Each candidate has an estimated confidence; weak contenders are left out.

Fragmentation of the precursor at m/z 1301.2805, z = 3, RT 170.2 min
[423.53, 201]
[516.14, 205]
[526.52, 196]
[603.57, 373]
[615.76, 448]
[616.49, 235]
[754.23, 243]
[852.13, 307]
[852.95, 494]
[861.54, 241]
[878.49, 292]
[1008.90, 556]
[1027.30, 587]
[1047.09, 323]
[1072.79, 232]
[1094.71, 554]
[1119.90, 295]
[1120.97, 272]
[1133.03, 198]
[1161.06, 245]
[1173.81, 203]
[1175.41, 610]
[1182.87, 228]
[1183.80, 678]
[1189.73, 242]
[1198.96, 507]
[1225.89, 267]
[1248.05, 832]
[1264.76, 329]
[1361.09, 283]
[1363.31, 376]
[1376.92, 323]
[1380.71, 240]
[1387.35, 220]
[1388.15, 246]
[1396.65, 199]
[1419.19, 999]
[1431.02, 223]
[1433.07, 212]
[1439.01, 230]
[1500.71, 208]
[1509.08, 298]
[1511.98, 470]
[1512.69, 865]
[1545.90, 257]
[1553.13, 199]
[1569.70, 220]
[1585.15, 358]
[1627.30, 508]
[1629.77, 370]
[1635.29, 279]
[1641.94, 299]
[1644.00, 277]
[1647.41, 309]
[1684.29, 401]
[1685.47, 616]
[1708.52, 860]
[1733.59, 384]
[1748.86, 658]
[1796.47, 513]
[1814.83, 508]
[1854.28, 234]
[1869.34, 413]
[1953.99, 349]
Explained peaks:
616.49	y5
1094.71	y9
1953.99	y17
1027.30	y18(2+) +V
1183.80	y21(2+) +EAI
1248.05	y22(2+) +K
1419.19	y25(2+) +IND
1511.98	y26(2+) +W
1569.70	y27(2+) +D
1635.29	y28(2+) +M
1684.29	y29(2+) +V
1133.03	b19(2+)
516.14	b4-H2O
Peptide call: EC(+57.02)EDVMDWINDKEAIVTSEELGQDLEHVEVLQK with an M+1 precursor
ID confidence: tentative
Runners-up: EC(+57.02)EDVMDWIN(+0.98)DKEAIVTSEELGQDLEHVEVLQK, speculative; EC(+57.02)EDVMDWINDKEAIVTSEELGQ(+0.98)DLEHVEVLQK, speculative
Neutral mass: 3900.820 Da (M+1 peak)

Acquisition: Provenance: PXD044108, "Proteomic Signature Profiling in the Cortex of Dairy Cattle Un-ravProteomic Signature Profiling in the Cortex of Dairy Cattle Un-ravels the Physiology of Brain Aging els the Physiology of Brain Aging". Sample origin: Bos taurus. Recorded for this sample: material: brain cortex; health: healthy; treatment: aged (16-24 years). Proteins were digested with trypsin. Instrument = LTQ Orbitrap; fragmentation = CID. Low-resolution MS/MS; allow 0.5 m/z on fragment masses.